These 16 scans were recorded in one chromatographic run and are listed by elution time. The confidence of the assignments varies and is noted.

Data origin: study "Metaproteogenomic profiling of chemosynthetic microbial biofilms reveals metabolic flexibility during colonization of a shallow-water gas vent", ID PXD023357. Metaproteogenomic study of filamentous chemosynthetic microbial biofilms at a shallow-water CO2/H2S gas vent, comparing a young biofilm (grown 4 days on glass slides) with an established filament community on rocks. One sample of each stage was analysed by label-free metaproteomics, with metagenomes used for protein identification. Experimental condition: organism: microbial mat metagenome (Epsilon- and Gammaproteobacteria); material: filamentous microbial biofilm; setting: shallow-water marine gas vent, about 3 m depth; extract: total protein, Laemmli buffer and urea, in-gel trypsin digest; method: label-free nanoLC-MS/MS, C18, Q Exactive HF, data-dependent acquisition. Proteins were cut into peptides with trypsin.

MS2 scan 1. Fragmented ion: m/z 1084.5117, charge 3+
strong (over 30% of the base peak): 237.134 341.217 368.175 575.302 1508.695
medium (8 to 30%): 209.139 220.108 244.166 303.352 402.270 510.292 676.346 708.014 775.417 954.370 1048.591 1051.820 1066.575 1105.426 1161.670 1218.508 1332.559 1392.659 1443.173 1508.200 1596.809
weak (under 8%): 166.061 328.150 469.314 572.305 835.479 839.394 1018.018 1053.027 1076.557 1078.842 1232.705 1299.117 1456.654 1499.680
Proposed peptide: VHMTTSC(+57.02)C(+57.02)QINC(+57.02)GGQ(+0.98)GDIAINVQHVKPPK as its M+1 isotope, 35%; VHMTTSC(+57.02)C(+57.02)QINC(+57.02)GGQGDIAIN(+0.98)VQHVKPPK as its M+1 isotope, 25%; VHMTTSC(+57.02)C(+57.02)QIN(+0.98)C(+57.02)GGQGDIAINVQHVKPPK as its M+1 isotope, 20%; VHMTTSC(+57.02)C(+57.02)QINC(+57.02)GGQGDIAINVQ(+0.98)HVKPPK as its M+1 isotope, 10%
Observed mass: 3250.513 Da (M+1 peak)
Annotated peaks (first sequence): 209.139 (a2), 237.134 (b2), 244.166 (y2), 341.217 (y3), 368.175 (b3), 469.314 (y4), 954.370 (b17^2+), 1105.426 (b9), 1218.508 (b10), 1332.559 (b11)

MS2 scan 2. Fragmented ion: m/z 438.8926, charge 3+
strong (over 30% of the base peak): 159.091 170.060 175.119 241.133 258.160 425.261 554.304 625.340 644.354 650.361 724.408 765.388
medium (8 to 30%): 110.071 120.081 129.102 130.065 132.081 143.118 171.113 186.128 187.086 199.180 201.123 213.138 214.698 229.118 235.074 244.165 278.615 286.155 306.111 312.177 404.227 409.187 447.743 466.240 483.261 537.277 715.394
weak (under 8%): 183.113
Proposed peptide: not identified
Observed mass: 1313.656 Da

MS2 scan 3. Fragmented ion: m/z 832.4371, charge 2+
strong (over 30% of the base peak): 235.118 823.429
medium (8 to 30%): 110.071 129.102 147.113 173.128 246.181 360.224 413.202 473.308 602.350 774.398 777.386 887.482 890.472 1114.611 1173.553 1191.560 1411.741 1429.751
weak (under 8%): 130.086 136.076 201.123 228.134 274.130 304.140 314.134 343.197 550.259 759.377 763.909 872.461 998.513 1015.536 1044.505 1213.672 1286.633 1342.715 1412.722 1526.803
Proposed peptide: unassigned
Observed mass: 1662.860 Da

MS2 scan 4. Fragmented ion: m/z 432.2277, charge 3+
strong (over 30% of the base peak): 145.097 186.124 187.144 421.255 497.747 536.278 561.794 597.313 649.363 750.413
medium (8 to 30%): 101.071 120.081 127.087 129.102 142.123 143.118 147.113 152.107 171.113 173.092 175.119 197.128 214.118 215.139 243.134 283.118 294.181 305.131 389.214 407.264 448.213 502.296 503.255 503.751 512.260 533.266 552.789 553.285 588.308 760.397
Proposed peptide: TAVAIDAILNQK with a calcium ion in place of two protons (+37.947 Da); the site is not settled, 60%; TAVAIDAIINQK + a calcium ion in place of two protons (+37.947 Da) (site open), 30%
I/L variants: identical fragment masses.
Observed mass: 1293.661 Da
Annotated peaks (first sequence): 101.071 (Imm-Q), 129.102 (y1-H2O), 145.097 (a2), 147.113 (y1), 173.092 (b2), 389.214 (y3), 502.296 (y4), 503.255 (y9-H2O^2+), 503.751 (y9-NH3^2+), 512.260 (y9^2+), 552.789 (y10-H2O^2+), 553.285 (y10-NH3^2+), 561.794 (y10^2+), 588.308 (y11-H2O^2+), 597.313 (y11^2+)

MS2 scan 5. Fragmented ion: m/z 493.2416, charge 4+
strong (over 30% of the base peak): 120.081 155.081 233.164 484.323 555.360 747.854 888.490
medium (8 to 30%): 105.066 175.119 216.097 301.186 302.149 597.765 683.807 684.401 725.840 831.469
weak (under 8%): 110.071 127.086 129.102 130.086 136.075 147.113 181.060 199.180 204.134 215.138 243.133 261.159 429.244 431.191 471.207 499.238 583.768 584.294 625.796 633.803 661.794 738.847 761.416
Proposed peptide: FLSQPFHVAEVFTGAPGK + a calcium ion in place of two protons (+37.947 Da) (site open), 40%
Observed mass: 1968.937 Da
Annotated peaks: 110.071 (Imm-H), 120.081 (Imm-F), 129.102 (y1-H2O), 130.086 (y1-NH3), 147.113 (y1), 204.134 (y2), 233.164 (a2), 261.159 (b2), 301.186 (y3), 429.244 (y5), 597.765 (b10^2+), 625.796 (y12^2+), 738.847 (y14-H2O^2+), 747.854 (y14^2+)

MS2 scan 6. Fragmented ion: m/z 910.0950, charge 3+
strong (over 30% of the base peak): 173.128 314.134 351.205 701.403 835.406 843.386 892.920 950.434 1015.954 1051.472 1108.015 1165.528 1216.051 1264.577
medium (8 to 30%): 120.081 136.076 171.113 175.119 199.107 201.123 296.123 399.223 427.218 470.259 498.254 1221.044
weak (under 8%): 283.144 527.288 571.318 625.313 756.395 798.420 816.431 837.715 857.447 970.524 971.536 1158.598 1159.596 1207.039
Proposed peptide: SIPVDLAM(+15.99)DDC(+57.02)FVAYAQN(+0.98)GEALRR, 85%
Modified residues: oxidation on M8, carbamidomethylation on C11 and deamidation on N18
Chemical formula: C116H182N32O40S2
Theoretical neutral mass: 2727.2633 Da
Matched intensity: 38%
Observed mass: 2727.263 Da
Residues the ladder does not order: S1-I2, V4-V13, A14-Q17, G19-R23
Annotated peaks: 120.081 (Imm-F), 136.076 (Imm-Y), 173.128 (a2), 175.119 (y1), 201.123 (b2), 351.205 (y6^2+), 399.223 (internal VDLA), 625.313 (y11^2+), 701.403 (y6), 798.420 (y7-H2O), 816.431 (y7), 843.386 (y22^3+), 1207.039 (y21-H2O^2+), 1216.051 (y21^2+), 1264.577 (y22^2+)

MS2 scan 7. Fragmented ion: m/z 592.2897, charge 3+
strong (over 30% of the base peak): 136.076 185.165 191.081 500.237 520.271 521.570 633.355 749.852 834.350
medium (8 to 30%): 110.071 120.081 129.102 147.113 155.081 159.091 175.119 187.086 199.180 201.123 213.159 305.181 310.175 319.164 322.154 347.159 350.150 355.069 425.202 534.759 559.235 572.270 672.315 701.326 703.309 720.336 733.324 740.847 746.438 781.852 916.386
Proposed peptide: unassigned
Observed mass: 1773.847 Da

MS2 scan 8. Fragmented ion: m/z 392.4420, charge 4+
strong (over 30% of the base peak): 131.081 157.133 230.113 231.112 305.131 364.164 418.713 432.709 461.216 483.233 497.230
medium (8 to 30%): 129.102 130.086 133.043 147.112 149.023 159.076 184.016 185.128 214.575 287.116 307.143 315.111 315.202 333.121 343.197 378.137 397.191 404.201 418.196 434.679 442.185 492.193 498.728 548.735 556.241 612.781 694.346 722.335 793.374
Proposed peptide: SAAILDLAAEIPGC(+57.02)K with a calcium ion in place of two protons (+37.947 Da); the site is not settled, 90%
Observed mass: 1565.739 Da
Annotated peaks: 129.102 (y1-H2O), 130.086 (y1-NH3), 131.081 (a2), 133.043 (Imm-C(cam)), 147.112 (y1), 157.133 (internal AI-CO), 159.076 (b2), 185.128 (internal AI), 230.113 (b3), 231.112 (y4^2+), 307.143 (y2), 315.111 (internal PGC(+57.02)), 315.202 (a4), 343.197 (b4), 364.164 (y3), 461.216 (y4), 556.241 (y10^2+), 612.781 (y11^2+), 694.346 (a7), 722.335 (b7), 793.374 (b8)

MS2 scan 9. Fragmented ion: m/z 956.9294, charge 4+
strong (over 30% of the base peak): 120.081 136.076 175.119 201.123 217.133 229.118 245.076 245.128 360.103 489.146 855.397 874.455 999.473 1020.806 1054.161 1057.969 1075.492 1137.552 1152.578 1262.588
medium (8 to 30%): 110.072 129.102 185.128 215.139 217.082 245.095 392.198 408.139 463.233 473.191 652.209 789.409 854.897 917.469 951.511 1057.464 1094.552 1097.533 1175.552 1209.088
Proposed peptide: unassigned
Observed mass: 3823.688 Da

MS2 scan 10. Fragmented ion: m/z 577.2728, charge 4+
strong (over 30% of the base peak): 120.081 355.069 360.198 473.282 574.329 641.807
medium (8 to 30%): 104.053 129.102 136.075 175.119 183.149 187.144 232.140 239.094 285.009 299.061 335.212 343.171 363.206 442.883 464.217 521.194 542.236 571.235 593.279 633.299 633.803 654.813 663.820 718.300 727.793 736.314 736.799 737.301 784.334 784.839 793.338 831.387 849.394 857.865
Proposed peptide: ETDKDFLMPIEDIFTIQGR, carrying a calcium ion in place of two protons (+37.947 Da) at an undetermined site, 90%
Observed mass: 2305.062 Da
Annotated peaks: 104.053 (Imm-M), 120.081 (Imm-F), 175.119 (y1), 232.140 (y2), 343.171 (y3-NH3), 360.198 (y3), 473.282 (y4), 571.235 (b5-H2O), 574.329 (y5), 654.813 (y11-H2O^2+), 663.820 (y11^2+), 718.300 (b6-H2O), 727.793 (b12-H2O^2+), 736.314 (b6), 736.799 (b12^2+), 737.301 (b12^2+ iso1), 784.334 (b13-H2O^2+), 784.839 (b13-H2O^2+ iso1), 793.338 (b13^2+), 831.387 (b7-H2O), 849.394 (b7), 857.865 (b14-H2O^2+)

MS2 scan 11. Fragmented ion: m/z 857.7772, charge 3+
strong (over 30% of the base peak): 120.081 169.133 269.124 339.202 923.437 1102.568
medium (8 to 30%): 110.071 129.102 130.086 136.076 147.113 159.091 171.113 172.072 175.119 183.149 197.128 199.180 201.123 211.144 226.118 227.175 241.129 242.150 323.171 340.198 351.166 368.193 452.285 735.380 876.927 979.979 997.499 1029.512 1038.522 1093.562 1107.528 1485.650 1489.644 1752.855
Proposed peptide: GNPVPIQLPIGAEENFQGVVDLVK plus a calcium ion in place of two protons (+37.947 Da), site not determined, 40%
Observed mass: 2570.310 Da
Annotated peaks: 120.081 (Imm-F), 129.102 (y1-H2O), 130.086 (y1-NH3), 147.113 (y1), 169.133 (internal PV-CO), 171.113 (internal IG), 172.072 (b2), 183.149 (internal PI-CO), 197.128 (internal PV), 211.144 (internal PI), 241.129 (a3), 242.150 (internal IQ), 269.124 (b3), 339.202 (internal PIQ), 340.198 (a4), 351.166 (b4-NH3), 368.193 (b4), 452.285 (internal PIQL), 876.927 (y16^2+), 997.499 (y18^2+), 1093.562 (y20-H2O^2+), 1102.568 (y20^2+), 1752.855 (y16)

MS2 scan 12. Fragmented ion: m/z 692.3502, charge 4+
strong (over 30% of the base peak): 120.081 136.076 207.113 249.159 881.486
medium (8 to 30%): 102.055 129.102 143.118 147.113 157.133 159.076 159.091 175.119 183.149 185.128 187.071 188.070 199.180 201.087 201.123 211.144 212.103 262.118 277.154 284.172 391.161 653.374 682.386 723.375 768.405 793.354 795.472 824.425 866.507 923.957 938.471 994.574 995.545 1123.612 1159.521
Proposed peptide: YLEYNM(+15.99)VHGFSVELAEALAEVVHK as its M+2 isotope, 90%
Modified residues: oxidation on M6
Chemical formula: C126H190N30O38S
Theoretical neutral mass: 2763.3578 Da
Matched intensity: 51%
Observed mass: 2765.372 Da (M+2 peak)
Residues the ladder does not order: Y1-L2, E3-E13, L14-A15, A19-V22
Annotated peaks: 102.055 (Imm-E), 120.081 (Imm-F), 129.102 (y1-H2O), 136.076 (Imm-Y), 147.113 (y1), 157.133 (internal LA-CO), 185.128 (internal LA), 201.087 (internal AE), 249.159 (a2), 277.154 (b2), 284.172 (y2), 682.386 (y6), 793.354 (b13^2+), 795.472 (y7), 866.507 (y8), 995.545 (y9)

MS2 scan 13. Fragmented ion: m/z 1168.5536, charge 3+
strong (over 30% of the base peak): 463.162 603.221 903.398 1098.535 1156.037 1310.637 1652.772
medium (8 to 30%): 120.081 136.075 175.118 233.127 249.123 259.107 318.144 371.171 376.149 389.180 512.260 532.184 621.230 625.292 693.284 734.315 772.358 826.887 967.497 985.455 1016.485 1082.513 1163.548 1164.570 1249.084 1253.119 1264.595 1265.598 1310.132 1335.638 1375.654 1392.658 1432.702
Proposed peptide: EFGM(+15.99)SALMN(+0.98)GVALHGGFIPYGATFLMFSEYAR as its M+2 isotope, 90%
Modified residues: oxidation on M4 and deamidation on N9
Chemical formula: C161H233N37O45S3
Theoretical neutral mass: 3500.6243 Da
Matched intensity: 65%
Observed mass: 3502.639 Da (M+2 peak)
Residues the ladder does not order: E1-L7, N9-L13, H14-I18, P19-Y20, S28-A31
Annotated peaks: 120.081 (Imm-F), 136.075 (Imm-Y), 175.118 (y1), 249.123 (a2), 259.107 (b2-H2O), 318.144 (internal PYG), 389.180 (internal PYGA), 463.162 (b4-H2O), 621.230 (b6-H2O), 625.292 (y5), 734.315 (b7-H2O), 772.358 (y6), 826.887 (y14^2+), 903.398 (y7), 1016.485 (y8), 1082.513 (y19^2+), 1163.548 (y9), 1264.595 (y10), 1265.598 (y10 iso1), 1310.132 (y24^2+), 1310.637 (y24^2+ iso1), 1335.638 (y11), 1375.654 (y25^2+), 1392.658 (y12), 1652.772 (y14)

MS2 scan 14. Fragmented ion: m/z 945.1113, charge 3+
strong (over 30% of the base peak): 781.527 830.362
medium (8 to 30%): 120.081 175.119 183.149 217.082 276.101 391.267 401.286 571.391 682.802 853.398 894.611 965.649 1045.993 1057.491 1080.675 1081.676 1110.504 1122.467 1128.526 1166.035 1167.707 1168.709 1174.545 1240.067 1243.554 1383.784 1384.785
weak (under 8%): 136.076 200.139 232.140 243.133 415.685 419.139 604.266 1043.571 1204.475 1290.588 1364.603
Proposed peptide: VGPTMEEDELIQLIDALNPENEEGR plus a sodium ion in place of a proton (+21.982 Da), site not determined, 40%
Observed mass: 2832.312 Da
Annotated peaks: 175.119 (y1), 232.140 (y2), 415.685 (y7^2+), 604.266 (y5), 830.362 (y7), 1057.491 (y9), 1128.526 (y10), 1166.035 (y20-NH3^2+), 1174.545 (y20^2+), 1240.067 (y21^2+), 1243.554 (y11), 1290.588 (y22^2+), 1364.603 (b12)

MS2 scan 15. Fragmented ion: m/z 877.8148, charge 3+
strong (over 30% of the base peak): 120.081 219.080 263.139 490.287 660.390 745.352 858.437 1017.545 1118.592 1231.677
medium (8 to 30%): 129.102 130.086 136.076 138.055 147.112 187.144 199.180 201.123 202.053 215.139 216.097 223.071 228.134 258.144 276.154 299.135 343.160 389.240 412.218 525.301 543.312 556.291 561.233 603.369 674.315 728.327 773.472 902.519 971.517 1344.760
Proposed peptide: AMLN(+0.98)DIAILTGATLITDELGLTLEK as its M+1 isotope, 80%; AMLNDIAILTGATLITDELGLTLEK as its M+2 isotope, 10%
The extra dalton could be deamidation or an isotope peak.
Observed mass: 2630.423 Da (M+1 peak)
Annotated peaks (first sequence): 129.102 (y1-H2O), 130.086 (y1-NH3), 147.112 (y1), 187.144 (internal LT-CO), 215.139 (internal LT), 258.144 (y2-H2O), 276.154 (y2), 389.240 (y3), 490.287 (y4), 603.369 (y5), 660.390 (y6), 773.472 (y7), 902.519 (y8), 1017.545 (y9), 1118.592 (y10), 1231.677 (y11), 1344.760 (y12)

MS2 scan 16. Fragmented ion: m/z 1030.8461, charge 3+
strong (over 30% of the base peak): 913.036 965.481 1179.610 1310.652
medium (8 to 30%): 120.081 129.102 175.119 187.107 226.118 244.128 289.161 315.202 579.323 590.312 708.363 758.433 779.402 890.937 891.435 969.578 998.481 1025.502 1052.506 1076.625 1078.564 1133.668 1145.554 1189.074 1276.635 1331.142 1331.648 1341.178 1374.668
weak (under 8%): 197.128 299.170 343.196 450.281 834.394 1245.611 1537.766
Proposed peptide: VSGVSGNLSSVGSDTLANLMTLWAEEFKR, carrying a sodium ion in place of a proton (+21.982 Da) at an undetermined site, 90%
Observed mass: 3089.516 Da
Annotated peaks: 120.081 (Imm-F), 175.119 (y1), 187.107 (b2), 226.118 (b3-H2O), 244.128 (b3), 299.170 (internal LAN), 315.202 (a4), 343.196 (b4), 450.281 (y3), 579.323 (y4), 590.312 (y9^2+), 708.363 (y5), 779.402 (y6), 965.481 (y7), 1052.506 (y18^2+), 1078.564 (y8), 1145.554 (y20^2+), 1179.610 (y9), 1189.074 (y21^2+), 1245.611 (y22^2+), 1310.652 (y10), 1331.142 (y24^2+), 1331.648 (y24^2+ iso1), 1374.668 (y25^2+), 1537.766 (y12)